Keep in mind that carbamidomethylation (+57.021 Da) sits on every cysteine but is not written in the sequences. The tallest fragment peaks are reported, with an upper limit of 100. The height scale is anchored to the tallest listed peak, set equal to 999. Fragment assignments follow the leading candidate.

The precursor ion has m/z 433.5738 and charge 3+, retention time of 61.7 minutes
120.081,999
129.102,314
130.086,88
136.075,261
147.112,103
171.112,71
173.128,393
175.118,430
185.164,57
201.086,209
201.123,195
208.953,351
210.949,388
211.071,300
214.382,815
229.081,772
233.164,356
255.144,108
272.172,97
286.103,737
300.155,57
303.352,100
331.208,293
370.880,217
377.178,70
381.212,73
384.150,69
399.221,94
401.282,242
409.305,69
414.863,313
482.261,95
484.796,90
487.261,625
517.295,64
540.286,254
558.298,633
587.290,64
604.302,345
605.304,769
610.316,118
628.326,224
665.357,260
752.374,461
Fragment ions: 171.112 = a2, 175.118 = y1, 255.144 = y2-NH3, 272.172 = y2, 300.155 = b3, 381.212 = b4-H2O, 399.221 = b4, 482.261 = b5-H2O, 487.261 = y4, 540.286 = y5-H2O, 558.298 = y5, 610.316 = b6-H2O, 628.326 = b6
Candidate: TPTVTQIATNPR
Chance of being right: 99%
Could also be: none found
Mass error: +0.4 ppm | Cleavages seen: 7 of 11 | Precursor neutral mass: 1297.700 Da

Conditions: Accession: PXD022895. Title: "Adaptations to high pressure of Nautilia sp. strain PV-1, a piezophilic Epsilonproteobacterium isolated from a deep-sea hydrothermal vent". organism=Nautilia sp. PV-1. The sample: strain: PV-1; material: cells; genome: NZ_CP026530. Digestion: trypsin. Instrument | Q Exactive HF.